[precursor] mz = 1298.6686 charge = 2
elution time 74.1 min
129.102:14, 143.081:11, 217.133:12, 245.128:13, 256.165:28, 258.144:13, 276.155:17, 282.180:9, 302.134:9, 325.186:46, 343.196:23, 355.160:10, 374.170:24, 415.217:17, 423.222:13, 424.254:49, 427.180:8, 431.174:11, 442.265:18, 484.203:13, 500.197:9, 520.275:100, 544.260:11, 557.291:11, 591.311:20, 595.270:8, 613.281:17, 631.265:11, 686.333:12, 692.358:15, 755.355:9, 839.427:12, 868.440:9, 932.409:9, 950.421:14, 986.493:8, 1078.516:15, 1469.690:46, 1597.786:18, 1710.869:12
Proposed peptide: [+43.0058]-VLSVDESIIKPEQEFFTAPFEK (0.99)
Mods: carbamylation on the N-terminus | Elemental formula: C120H182N26O38 | Theoretical neutral mass: 2595.3108 Da | Bond coverage: 16 of 21 | Protein match: Anoctamin-6 (ANO6, Q4KMQ2) | Protein positions: 167-188 | Order taken from the database: S7-I8, P11-E14, E21-K22
Ions assigned: [(129.10, "y1-H2O"), (143.08, "b1"), (217.13, "internal PF-CO"), (245.13, "internal PF"), (256.17, "b2"), (258.14, "y2-H2O"), (276.16, "y2"), (302.13, "internal SVD"), (325.19, "b3-H2O"), (343.20, "b3"), (355.16, "internal PEQ"), (374.17, "internal PFE"), (415.22, "internal LSVD"), (423.22, "y3"), (424.25, "b4-H2O"), (431.17, "internal SVDE"), (442.27, "b4"), (484.20, "internal PEQE"), (520.28, "y4"), (557.29, "b5"), (591.31, "y5"), (686.33, "b6"), (692.36, "y6"), (755.36, "b7-H2O"), (839.43, "y7"), (868.44, "b8-H2O"), (986.49, "y8"), (1469.69, "y12"), (1597.79, "y13"), (1710.87, "y14")]

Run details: Biological source: Homo sapiens. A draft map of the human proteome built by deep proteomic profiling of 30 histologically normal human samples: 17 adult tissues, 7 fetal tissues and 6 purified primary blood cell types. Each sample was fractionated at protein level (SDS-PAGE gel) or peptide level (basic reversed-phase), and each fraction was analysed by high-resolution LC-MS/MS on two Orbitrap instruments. Experimental condition: clinical group: histologically normal; time: fetal; material: testis; extract: basic reversed-phase peptide fractionation; method: basic reversed-phase fractionation, LTQ Orbitrap Elite; fraction: 28. Proteins were subjected to digestion with trypsin. For these spectra the fragmentation method was HCD.